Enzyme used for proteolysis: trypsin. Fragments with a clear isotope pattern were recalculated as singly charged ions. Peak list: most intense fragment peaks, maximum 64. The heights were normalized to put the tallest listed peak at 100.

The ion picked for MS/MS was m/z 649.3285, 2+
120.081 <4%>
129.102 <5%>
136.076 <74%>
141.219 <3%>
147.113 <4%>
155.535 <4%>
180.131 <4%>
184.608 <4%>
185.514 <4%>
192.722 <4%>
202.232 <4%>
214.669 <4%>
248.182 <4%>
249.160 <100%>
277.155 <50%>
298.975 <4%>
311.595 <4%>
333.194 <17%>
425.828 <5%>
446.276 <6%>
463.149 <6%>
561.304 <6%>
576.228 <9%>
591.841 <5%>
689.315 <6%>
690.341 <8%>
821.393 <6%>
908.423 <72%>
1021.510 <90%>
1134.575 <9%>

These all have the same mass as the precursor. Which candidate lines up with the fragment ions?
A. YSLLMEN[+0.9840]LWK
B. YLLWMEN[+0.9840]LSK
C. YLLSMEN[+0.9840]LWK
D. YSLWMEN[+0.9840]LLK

C

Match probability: 0.99
Peak labels:
147.113	y1
333.194	y2
446.276	y3
561.304	y4
690.341	y5
821.393	y6
908.423	y7
1021.510	y8
1134.575	y9
277.155	b2
129.102	y1-H2O
249.160	a2
463.149	int SMEN[+0.9840]
136.076	immonium Y